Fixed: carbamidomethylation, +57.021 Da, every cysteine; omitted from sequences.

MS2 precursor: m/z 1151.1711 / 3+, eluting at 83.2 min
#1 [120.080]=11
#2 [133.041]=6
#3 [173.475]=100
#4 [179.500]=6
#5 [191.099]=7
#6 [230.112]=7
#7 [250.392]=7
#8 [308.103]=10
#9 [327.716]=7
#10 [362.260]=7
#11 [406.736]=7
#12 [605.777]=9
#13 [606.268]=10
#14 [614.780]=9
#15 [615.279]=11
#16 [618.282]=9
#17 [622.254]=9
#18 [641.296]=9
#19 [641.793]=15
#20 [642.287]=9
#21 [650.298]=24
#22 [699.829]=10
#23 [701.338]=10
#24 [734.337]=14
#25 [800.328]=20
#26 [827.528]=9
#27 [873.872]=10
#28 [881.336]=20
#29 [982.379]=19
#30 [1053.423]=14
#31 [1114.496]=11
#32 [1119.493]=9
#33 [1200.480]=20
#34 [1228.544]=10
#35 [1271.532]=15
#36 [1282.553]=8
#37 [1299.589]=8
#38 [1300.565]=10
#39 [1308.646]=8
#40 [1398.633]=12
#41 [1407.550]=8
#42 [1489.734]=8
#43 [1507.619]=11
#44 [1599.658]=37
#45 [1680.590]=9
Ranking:
- QTFVGHESDINAVCFFPSGSAFATGSDDATCR 90%
Calculated mass: 3450.4881 Da; Mass error: +1.0 ppm; Share of listed intensity explained: 58%; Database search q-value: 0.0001; Measured neutral mass: 3450.491 Da; Stretches of unproven order: Q1-T2, F3-I10, C14-F15, P17-S20, G25-D27, D28-R32
Fragment annotation: [(120.080, "immonium F"), (133.041, "immonium C(cam)"), (230.112, "b2"), (308.103, "internal-CF"), (605.777, "b11-H2O^2"), (606.268, "b11-NH3^2"), (614.780, "b11^2"), (615.279, "b11^2 iso1"), (622.254, "y5"), (641.296, "b12-H2O^2"), (641.793, "b12-NH3^2"), (650.298, "b12^2"), (699.829, "b13^2"), (800.328, "y16^2"), (873.872, "y17^2"), (881.336, "y8"), (982.379, "y9"), (1053.423, "y10"), (1114.496, "b10"), (1200.480, "y11"), (1228.544, "b11"), (1271.532, "y12"), (1282.553, "b12-NH3"), (1299.589, "b12"), (1398.633, "b13"), (1599.658, "y16")]

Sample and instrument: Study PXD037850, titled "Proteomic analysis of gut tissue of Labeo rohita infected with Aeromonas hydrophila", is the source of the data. organism=Labeo rohita. Sample details: material: intestine tissue; treatment: vehicle (PBS injection); time: 48 hours post infection. Protease for the digest: trypsin. The fragmentation method was HCD, and the measurements were made on Orbitrap Fusion.